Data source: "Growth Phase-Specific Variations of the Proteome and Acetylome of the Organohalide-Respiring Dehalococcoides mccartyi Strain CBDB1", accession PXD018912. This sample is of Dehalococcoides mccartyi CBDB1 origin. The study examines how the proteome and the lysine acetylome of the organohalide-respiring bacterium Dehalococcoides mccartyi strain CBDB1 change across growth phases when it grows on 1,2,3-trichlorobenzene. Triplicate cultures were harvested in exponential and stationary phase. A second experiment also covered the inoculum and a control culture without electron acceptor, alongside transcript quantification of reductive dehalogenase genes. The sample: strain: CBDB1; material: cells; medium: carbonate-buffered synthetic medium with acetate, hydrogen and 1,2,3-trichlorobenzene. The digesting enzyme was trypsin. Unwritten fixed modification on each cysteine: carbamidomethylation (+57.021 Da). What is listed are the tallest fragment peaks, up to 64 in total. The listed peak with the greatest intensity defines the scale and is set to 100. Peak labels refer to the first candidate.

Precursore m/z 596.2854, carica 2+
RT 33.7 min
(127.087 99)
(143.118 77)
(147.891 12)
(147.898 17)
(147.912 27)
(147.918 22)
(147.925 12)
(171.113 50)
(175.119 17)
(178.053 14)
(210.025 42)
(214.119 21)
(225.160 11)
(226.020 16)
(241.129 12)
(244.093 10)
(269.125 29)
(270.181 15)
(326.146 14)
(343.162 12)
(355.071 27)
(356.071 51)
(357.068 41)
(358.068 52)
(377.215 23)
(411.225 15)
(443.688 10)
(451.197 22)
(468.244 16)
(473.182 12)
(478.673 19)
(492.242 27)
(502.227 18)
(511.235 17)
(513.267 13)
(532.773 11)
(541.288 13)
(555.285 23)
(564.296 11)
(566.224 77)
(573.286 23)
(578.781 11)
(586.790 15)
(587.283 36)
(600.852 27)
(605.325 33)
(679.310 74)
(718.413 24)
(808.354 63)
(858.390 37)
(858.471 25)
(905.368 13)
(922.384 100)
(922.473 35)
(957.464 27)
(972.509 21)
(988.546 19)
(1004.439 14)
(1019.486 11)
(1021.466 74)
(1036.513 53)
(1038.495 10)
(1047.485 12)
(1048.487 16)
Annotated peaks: 175.119 is y1; 451.197 is y3; 566.224 is y4; 679.310 is y5; 808.354 is y6; 1021.466 is y8; 511.235 is y8^2; 171.113 is b2; 270.181 is b3; 513.267 is b5; 905.368 is y7-NH3; 957.464 is y8-CH4SO; 1004.439 is y8-NH3; 502.227 is y8-H2O^2; 143.118 is a2; 587.283 is parent-H2O^2; 343.162 is int VNE
Peptide: AVVNEIDEM[Oxidation]R, 99%
Modifications: oxidation on M9; Theoretical neutral mass: 1190.5601 Da; Precursor error: -3.3 ppm; Cleavages seen: 7 of 9; Species: Dehalococcoides mccartyi; Measured neutral mass: 1190.556 Da; Order not shown by the fragments: A1-V2, E8-M9